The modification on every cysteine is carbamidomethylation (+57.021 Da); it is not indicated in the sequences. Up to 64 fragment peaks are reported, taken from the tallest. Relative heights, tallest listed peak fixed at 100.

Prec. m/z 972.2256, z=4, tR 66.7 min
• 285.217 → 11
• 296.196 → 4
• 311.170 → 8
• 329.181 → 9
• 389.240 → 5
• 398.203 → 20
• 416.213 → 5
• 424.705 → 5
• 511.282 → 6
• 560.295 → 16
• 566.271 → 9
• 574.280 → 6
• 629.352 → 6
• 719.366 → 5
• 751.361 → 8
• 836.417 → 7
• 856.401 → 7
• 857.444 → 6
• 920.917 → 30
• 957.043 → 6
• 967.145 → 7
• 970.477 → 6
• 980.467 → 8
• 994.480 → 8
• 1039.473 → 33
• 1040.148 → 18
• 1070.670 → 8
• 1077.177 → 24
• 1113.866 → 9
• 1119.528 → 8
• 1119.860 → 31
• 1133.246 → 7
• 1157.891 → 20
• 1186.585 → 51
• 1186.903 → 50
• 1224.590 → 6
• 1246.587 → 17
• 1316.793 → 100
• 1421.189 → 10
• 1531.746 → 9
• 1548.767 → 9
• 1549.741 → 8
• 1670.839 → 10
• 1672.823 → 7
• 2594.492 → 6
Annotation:
311.170: b3-H2O
329.181: b3
389.240: y3
398.203: b4-H2O
416.213: b4
511.282: b5-H2O
719.366: y6
970.477: y8
1119.528: y28^3
1119.860: y28^3 iso1
1531.746: y13
Call: NTLSIQLCDTSQSLRENQQHYGDLLNHCAVLEK with an M+1 precursor
Probability correct: 0.55
Precursor neutral mass: 3884.873 Da (M+1 peak)

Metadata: The sample was sourced from Homo sapiens. Sample conditions: strain: U2OS; treatment: untreated; time: 0 h; extract: His10-SUMO-2 conjugate purification (denaturing). Protease used: trypsin. Fragmentation technique: HCD.